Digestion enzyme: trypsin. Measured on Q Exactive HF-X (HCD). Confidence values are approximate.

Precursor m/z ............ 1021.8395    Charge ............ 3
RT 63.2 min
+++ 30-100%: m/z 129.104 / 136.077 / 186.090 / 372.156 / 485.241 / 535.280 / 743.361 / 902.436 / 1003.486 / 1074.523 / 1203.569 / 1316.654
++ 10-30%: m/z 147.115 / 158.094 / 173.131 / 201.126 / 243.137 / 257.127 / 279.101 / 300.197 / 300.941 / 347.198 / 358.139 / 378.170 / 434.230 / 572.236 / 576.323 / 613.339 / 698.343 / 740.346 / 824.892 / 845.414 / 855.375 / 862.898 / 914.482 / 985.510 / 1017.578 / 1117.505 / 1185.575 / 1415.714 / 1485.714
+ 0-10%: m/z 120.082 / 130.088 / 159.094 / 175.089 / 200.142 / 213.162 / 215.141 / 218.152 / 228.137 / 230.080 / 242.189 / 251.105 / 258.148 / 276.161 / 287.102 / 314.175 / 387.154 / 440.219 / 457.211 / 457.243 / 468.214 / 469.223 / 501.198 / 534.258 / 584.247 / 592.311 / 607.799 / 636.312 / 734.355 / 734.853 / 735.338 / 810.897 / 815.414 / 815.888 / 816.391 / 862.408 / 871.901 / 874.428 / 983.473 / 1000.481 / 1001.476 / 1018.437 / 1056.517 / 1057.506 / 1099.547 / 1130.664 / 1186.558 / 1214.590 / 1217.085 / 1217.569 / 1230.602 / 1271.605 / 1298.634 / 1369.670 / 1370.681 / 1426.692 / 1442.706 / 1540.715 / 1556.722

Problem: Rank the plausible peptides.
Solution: NAADLKW(+15.99)VANDGVDYVLEATGFYTSAEK
Est. probability: 0.90

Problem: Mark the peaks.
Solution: 902.44 is y8, 1003.49 is y9, 1316.65 is y12, 1074.52 is y10, 1203.57 is y11, 485.24 is b5, 743.36 is b14++, 136.08 is immonium Y, 372.16 is b4, 129.10 is y1-H2O, 535.28 is y5, 186.09 is b2, 698.34 is y6, 434.23 is y4, 845.41 is y7, 613.34 is b6, 914.48 is b8, 158.09 is a2, 147.12 is y1, 824.89 is b15++, 1485.71 is b14, 1415.71 is y13, 243.14 is internal LE, 347.20 is y3, 257.13 is b3, 378.17 is internal VDY, 358.14 is internal ANDG, 279.10 is internal DY, 1298.63 is y12-H2O, 734.85 is b14-NH3++, 816.39 is b15-H2O++ iso1, 1056.52 is y10-H2O, 387.15 is internal DGVD, 874.43 is b16++, 815.41 is b7, 287.10 is internal NDG, 276.16 is y2, 159.09 is immonium W, 230.08 is internal ND, 734.36 is b14-H2O++, 1217.09 is y22-H2O++, 1217.57 is y22-NH3++, 636.31 is b12++, 468.21 is b5-NH3, 314.18 is internal LEA, 242.19 is internal LK, 1370.68 is b13, 457.24 is a5, 213.16 is internal VL, 1214.59 is b11, 258.15 is y2-H2O, 251.11 is internal DY-CO, 215.14 is internal LE-CO, 120.08 is immonium F, 130.09 is y1-NH3, 1271.61 is b12, 815.89 is b15-H2O++, 1057.51 is y10-NH3, 607.80 is b11++

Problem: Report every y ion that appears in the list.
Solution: y1, y2, y3, y4, y5, y6, y7, y8, y9, y10, y11, y12 and y13.

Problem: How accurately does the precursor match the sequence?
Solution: Error +14.9 ppm vs. calculated m/z 1021.8242.

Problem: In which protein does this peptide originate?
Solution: Glyceraldehyde-3-phosphate dehydrogenase (gap, A0AB35FY40, Leuconostoc gelidum), residues 83 to 110 (other genes whose proteins hold it: 1).

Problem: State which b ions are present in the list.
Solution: b2, b3, b4, b5, b6, b7, b8, b11, b12, b13, b14, b15 and b16.